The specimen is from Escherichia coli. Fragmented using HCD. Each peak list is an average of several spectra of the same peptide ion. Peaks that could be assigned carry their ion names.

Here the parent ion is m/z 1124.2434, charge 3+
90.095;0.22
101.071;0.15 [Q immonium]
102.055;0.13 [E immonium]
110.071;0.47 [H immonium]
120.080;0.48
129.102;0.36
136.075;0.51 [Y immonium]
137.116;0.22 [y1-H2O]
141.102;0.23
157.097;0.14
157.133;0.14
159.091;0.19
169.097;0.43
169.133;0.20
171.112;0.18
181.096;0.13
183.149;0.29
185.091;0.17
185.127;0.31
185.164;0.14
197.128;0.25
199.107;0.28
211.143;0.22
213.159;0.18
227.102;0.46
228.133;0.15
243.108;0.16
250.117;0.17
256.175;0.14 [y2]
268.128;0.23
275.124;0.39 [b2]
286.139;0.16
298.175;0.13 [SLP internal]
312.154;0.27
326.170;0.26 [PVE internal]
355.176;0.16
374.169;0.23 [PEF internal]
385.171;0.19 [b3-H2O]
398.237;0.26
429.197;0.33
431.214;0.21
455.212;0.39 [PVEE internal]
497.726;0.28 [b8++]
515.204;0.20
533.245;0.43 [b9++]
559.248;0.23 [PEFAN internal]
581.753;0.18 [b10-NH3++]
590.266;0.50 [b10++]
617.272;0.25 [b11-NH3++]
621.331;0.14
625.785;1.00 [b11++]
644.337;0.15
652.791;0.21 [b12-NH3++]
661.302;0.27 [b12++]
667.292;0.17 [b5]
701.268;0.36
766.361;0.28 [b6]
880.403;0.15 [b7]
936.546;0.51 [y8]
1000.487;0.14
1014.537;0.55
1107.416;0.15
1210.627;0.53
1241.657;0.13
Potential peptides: {"HHQTYVNNANAALESLPEFANLPVEELITK(+8)": "90%"}
Calculated mass: 3369.7085 Da
Share of listed intensity explained: 45%
Bonds covered: 11 of 29
From protein: Superoxide dismutase [Mn] (sodA, P00448)
Organism: Escherichia coli
Residues the ladder does not order: Q3-Y5, L13-L22, P23-I28, T29-K30